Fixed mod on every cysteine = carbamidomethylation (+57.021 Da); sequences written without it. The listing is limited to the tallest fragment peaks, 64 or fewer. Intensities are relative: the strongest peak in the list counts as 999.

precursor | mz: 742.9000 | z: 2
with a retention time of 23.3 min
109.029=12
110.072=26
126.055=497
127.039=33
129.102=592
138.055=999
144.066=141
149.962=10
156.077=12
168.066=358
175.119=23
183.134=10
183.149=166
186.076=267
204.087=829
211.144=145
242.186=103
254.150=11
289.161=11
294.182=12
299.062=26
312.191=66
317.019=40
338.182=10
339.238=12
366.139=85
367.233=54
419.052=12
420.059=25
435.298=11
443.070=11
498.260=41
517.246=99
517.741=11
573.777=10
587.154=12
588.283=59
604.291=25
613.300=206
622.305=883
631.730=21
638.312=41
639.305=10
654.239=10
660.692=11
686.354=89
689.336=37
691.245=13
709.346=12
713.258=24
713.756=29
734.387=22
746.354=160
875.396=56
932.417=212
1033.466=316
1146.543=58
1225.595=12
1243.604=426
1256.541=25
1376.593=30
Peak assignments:
- 175.119: y1 +R
- 289.161: y3 +GG
- 517.246: y7
- 588.283: y8 +A
- 689.336: y9 +T
- 746.354: y10 +G
- 875.396: y11 +E
- 932.417: y12 +G
- 1033.466: y13 +T
- 1146.543: y14 +L
- 573.777: y14^2
- 1243.604: y15 +P
- 622.305: y15^2
- 686.354: y16^2 +K
- 242.186: b2 +LK
- 339.238: b3 +P
- 1225.595: y15-H2O
- 613.300: y15-H2O^2
- 435.298: b4-NH3
- 734.387: precursor-NH3^2
- 294.182: internal PLT-H2O
- 312.191: internal PLT
Rank 1: LKPLTGEGTAGGGGGGR
Match confidence: fairly confident, 90%
Modified residues: none | Calculated mass: 1483.7743 Da | Matched intensity: 38% | Protein: Growth/differentiation factor 11 (GDF11, O95390)

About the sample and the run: organism=Homo sapiens. Serum autoantibodies from pemphigus patients were affinity-purified on the autoantigen desmoglein, and the bound and unbound antibody fractions were sequenced by mass spectrometry. The aim was to define the clonal diversity and variable gene usage of the serum autoantibody response and compare it with genetic (phage display) data. Some patients were sampled repeatedly over years to follow clonal dynamics. Proteins were subjected to digestion with trypsin. How were the ions fragmented? By HCD.